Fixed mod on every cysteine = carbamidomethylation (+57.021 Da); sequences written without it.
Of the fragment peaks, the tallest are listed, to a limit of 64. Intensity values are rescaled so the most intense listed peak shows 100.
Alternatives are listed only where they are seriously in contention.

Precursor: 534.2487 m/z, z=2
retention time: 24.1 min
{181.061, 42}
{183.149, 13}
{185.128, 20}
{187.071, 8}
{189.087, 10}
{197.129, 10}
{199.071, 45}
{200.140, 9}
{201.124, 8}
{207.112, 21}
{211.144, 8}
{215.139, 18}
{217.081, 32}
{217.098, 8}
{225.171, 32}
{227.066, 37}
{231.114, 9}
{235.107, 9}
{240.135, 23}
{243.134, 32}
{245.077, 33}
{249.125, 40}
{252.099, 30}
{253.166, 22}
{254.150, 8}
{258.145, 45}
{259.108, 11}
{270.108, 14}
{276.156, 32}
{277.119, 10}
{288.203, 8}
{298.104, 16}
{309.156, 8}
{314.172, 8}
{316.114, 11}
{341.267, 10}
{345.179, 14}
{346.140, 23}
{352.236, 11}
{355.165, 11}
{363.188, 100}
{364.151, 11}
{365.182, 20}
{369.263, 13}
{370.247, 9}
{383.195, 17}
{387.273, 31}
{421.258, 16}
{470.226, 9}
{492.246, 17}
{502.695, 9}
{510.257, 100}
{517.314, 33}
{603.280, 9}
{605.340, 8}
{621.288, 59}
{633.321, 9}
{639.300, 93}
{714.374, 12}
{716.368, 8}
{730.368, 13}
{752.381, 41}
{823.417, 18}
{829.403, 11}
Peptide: EDALEFSEK - very high, 99%
Chemical formula: C46H70N10O19
Intensity explained: 61%
Bond coverage: 6 of 8
Measured neutral mass: 1066.483 Da
Order taken from the database: E1-D2, E8-K9
Annotation: y2 (276.156); y3 (363.188); y4 (510.257); y5 (639.300); y6 (752.381); y7 (823.417); b2 (245.077); b3 (316.114); y2-H2O (258.145); y3-H2O (345.179); y4-H2O (492.246); y5-H2O (621.288); b2-H2O (227.066); b3-H2O (298.104); a2 (217.081); internal AL (185.128); internal DA (187.071); internal FS-CO (207.112); internal LE-CO (215.139); internal FS-H2O (217.098); internal FS (235.107); internal LE (243.134); internal EF-CO (249.125); internal EF-H2O (259.108); internal EF (277.119); internal ALE (314.172); internal EFS-H2O (346.140); internal EFS (364.151)

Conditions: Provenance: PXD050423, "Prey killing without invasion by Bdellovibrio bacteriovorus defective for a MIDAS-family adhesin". Sample details: organism: Escherichia coli prey with Bdellovibrio bacteriovorus predator; strain: B. bacteriovorus HD100 Δbd0875 on E. coli S17-1; material: empty bdelloplasts enriched by Percoll gradient; genotype: predator deletion of bd0875 (MIDAS adhesin). The proteins underwent trypsin digestion. Tandem mass spectra were obtained on Q Exactive by means of HCD fragmentation.